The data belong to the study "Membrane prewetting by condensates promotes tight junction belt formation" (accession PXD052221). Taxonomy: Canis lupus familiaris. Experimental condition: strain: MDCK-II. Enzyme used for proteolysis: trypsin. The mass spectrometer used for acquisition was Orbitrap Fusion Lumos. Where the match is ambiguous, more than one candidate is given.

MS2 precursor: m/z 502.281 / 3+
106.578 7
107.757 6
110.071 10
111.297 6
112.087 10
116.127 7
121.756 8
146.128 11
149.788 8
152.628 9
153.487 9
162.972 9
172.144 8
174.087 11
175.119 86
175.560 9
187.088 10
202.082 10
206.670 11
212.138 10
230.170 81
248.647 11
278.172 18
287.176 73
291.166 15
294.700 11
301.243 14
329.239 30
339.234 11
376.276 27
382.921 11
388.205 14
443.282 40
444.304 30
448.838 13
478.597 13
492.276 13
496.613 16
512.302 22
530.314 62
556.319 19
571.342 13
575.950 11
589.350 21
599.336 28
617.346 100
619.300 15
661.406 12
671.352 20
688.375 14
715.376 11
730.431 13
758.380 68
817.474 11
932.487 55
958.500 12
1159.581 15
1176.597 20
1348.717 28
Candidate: (tmt)-VNSSLSDELRR [confident, 99%]
Molecular formula: C59[13C]4H110N19[15N]O22 | Calculated mass: 1503.8208 Da | Backbone bonds with an ion: 9 of 10 | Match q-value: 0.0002 | Stretches of unproven order: L9-R10
Assigned peaks:
106.578 7 none
107.757 6 none
110.071 10 none
111.297 6 none
112.087 10 R-NH3 immonium
116.127 7 none
121.756 8 none
146.128 11 none
149.788 8 none
152.628 9 none
153.487 9 none
162.972 9 none
172.144 8 none
174.087 11 int NS-CO
175.119 86 y1
175.560 9 none
187.088 10 none
202.082 10 int NS
206.670 11 none
212.138 10 none
230.170 81 whole tag
248.647 11 none
278.172 18 y4-H2O^2+
287.176 73 y4^2+
291.166 15 none
294.700 11 none
301.243 14 a1
329.239 30 b1
339.234 11 none
376.276 27 none
382.921 11 none
388.205 14 y6^2+
443.282 40 b2
444.304 30 y3
448.838 13 none
478.597 13 none
492.276 13 none
496.613 16 none
512.302 22 b3-H2O
530.314 62 b3
556.319 19 y4-NH3
571.342 13 none
575.950 11 none
589.350 21 a4
599.336 28 b4-H2O
617.346 100 b4
619.300 15 none
661.406 12 none
671.352 20 y5-NH3
688.375 14 y5
715.376 11 none
730.431 13 b5
758.380 68 y6-NH3
817.474 11 none
932.487 55 b7
958.500 12 y8-NH3
1159.581 15 y10-NH3
1176.597 20 y10
1348.717 28 none